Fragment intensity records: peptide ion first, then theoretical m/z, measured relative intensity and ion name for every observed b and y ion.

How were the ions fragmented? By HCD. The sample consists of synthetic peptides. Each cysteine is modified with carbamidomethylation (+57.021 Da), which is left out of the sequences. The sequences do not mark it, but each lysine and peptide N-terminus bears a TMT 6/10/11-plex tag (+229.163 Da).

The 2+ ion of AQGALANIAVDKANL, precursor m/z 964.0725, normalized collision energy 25
Masse 1257.736, Int. 12 = y10
Masse 1253.705, Int. 25 = b11
Masse 1186.699, Int. 25 = y9
Masse 1138.678, Int. 12 = b10
Masse 968.573, Int. 25 = b8
Masse 959.572, Int. 25 = y7
Masse 898.525, Int. 100 = b14²⁺
Masse 855.489, Int. 12 = b7
Masse 841.504, Int. 50 = b13²⁺
Masse 805.985, Int. 25 = b12²⁺
Masse 741.446, Int. 12 = b6
Masse 674.440, Int. 62 = y4
Masse 670.409, Int. 25 = b5
Masse 429.266, Int. 12 = b2
Masse 301.207, Int. 12 = b1

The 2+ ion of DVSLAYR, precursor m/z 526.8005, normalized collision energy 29
Masse 878.482, Int. 15 = b6
Masse 715.419, Int. 52 = b5
Masse 708.404, Int. 22 = y6
Masse 644.382, Int. 28 = b4
Masse 609.336, Int. 8 = y5
Masse 531.298, Int. 18 = b3
Masse 522.303, Int. 3 = y4
Masse 444.266, Int. 11 = b2
Masse 409.219, Int. 3 = y3
Masse 345.197, Int. 38 = b1
Masse 338.182, Int. 5 = y2
Masse 175.119, Int. 100 = y1

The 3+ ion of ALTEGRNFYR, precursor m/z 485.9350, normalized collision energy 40
Masse 701.403, Int. 8 = b5
Masse 644.382, Int. 16 = b4
Masse 599.294, Int. 27 = y4
Masse 578.299, Int. 6 = y9²⁺
Masse 559.811, Int. 6 = b8²⁺
Masse 521.757, Int. 4 = y8²⁺
Masse 515.339, Int. 30 = b3
Masse 486.277, Int. 61 = b7²⁺
Masse 485.251, Int. 17 = y3
Masse 429.256, Int. 16 = b6²⁺
Masse 414.291, Int. 51 = b2
Masse 406.712, Int. 46 = y6²⁺
Masse 338.182, Int. 15 = y2
Masse 301.207, Int. 50 = b1
Masse 175.119, Int. 100 = y1

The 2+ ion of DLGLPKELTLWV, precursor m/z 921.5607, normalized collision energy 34
Masse 1538.956, Int. 2 = b10
Masse 1497.924, Int. 3 = y11
Masse 1425.872, Int. 3 = b9
Masse 1384.840, Int. 5 = y10
Masse 1324.824, Int. 2 = b8
Masse 1214.735, Int. 19 = y8
Masse 1211.740, Int. 3 = b7
Masse 1082.697, Int. 2 = b6
Masse 863.021, Int. 33 = b11²⁺
Masse 769.982, Int. 90 = b10²⁺
Masse 725.440, Int. 2 = b5
Masse 713.440, Int. 100 = b9²⁺
Masse 662.916, Int. 42 = b8²⁺
Masse 628.387, Int. 33 = b4
Masse 606.374, Int. 37 = b7²⁺
Masse 541.852, Int. 10 = b6²⁺
Masse 515.303, Int. 22 = b3
Masse 458.281, Int. 11 = b2
Masse 345.197, Int. 27 = b1
Masse 304.166, Int. 7 = y2

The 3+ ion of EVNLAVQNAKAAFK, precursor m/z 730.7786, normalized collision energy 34
Masse 1335.815, Int. 5 = y8
Masse 1207.756, Int. 7 = y7
Masse 1168.652, Int. 5 = b9
Masse 1097.615, Int. 9 = b8
Masse 1093.713, Int. 7 = y6
Masse 1022.676, Int. 14 = y5
Masse 983.572, Int. 16 = b7
Masse 916.562, Int. 43 = y13²⁺
Masse 908.030, Int. 26 = b13²⁺
Masse 867.027, Int. 47 = y12²⁺
Masse 855.514, Int. 47 = b6
Masse 834.496, Int. 29 = b12²⁺
Masse 810.006, Int. 24 = y11²⁺
Masse 798.977, Int. 43 = b11²⁺
Masse 763.459, Int. 93 = b10²⁺
Masse 756.445, Int. 90 = b5
Masse 753.464, Int. 59 = y10²⁺
Masse 717.945, Int. 45 = y9²⁺
Masse 685.408, Int. 74 = b4
Masse 668.411, Int. 57 = y8²⁺
Masse 665.418, Int. 88 = y4
Masse 604.382, Int. 48 = y7²⁺
Masse 594.381, Int. 60 = y3
Masse 572.324, Int. 72 = b3
Masse 547.360, Int. 48 = y6²⁺
Masse 523.344, Int. 52 = y2
Masse 511.842, Int. 40 = y5²⁺
Masse 458.281, Int. 55 = b2
Masse 376.276, Int. 69 = y1
Masse 359.213, Int. 100 = b1